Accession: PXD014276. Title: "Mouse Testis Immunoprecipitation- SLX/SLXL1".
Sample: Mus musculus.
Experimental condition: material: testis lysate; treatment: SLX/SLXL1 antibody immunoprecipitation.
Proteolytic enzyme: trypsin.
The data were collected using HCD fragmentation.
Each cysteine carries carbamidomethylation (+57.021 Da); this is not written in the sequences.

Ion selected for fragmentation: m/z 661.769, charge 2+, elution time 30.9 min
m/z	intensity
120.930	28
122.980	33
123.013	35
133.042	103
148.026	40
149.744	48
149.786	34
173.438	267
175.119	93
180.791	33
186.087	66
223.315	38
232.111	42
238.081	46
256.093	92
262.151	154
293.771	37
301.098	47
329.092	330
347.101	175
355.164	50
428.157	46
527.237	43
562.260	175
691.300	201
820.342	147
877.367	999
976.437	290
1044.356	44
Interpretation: EGCVGEEGQDSR - very high, 99%
Modified residues: only the fixed ones; Elemental formula: C49H79N17O24S; Backbone bonds with an ion: 7 of 11; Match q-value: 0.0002; Order not fixed by the main ion series: E1-C3, G8-D10
Labelled peaks: y1 at 175.119 | y2 at 262.151 | y5 at 562.260 | y6 at 691.300 | y7 at 820.342 | y8 at 877.367 | y9 at 976.437 | b3 at 347.101 | b3-H2O at 329.092 | b4-H2O at 428.157 | b10-NH3 at 1044.356 | internal GQ at 186.087 | imm. C(cam) at 133.042